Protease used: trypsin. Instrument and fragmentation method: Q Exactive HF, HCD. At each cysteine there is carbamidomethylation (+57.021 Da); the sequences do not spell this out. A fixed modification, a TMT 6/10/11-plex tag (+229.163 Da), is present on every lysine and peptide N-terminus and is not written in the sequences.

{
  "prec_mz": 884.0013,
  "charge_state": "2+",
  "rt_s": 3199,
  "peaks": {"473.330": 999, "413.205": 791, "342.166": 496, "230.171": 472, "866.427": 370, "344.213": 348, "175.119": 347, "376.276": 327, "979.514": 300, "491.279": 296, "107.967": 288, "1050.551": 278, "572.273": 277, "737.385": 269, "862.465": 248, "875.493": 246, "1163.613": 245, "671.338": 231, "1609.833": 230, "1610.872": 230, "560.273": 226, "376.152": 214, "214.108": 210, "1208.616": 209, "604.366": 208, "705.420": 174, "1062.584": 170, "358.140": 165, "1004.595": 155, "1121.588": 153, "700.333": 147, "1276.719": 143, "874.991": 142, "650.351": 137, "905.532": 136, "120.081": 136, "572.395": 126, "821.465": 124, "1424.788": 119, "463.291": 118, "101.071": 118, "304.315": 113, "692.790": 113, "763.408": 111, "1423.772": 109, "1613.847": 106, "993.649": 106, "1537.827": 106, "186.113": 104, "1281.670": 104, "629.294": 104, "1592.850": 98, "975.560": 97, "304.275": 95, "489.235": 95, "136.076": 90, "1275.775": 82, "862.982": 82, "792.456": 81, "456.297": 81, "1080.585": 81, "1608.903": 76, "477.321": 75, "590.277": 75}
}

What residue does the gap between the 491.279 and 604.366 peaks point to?
The residue mass of leucine or isoleucine (L/I) is 113.084, which matches the gap of 113.087.

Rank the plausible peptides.
NFLTSLVTGLSTER
Match confidence: firm

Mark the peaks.
120.081 imm. F, 175.119 y(1), 230.171 whole tag, 344.213 b(1), 463.291 a(2), 491.279 b(2), 604.366 b(3), 705.420 b(4), 763.408 y(7), 792.456 b(5), 862.465 y(8), 874.991 precursor-H2O^2+, 875.493 precursor-NH3^2+, 905.532 b(6), 975.560 y(9), 1004.595 b(7), 1062.584 y(10), 1163.613 y(11), 1275.775 b(10), 1276.719 y(12), 1423.772 y(13), 1592.850 b(13)

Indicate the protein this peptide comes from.
E3 ubiquitin-protein ligase listerin (Ltn1, F1M9Q3), residues 415 to 428.

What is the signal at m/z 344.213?
The peak at m/z 344.213 is b(1): the first residue (N), charge 1+.

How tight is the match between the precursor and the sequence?
Using the theoretical m/z of 883.9961, one obtains an error of +5.9 ppm.

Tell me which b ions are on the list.
b1, b2, b3, b4, b5, b6, b7, b10 and b13.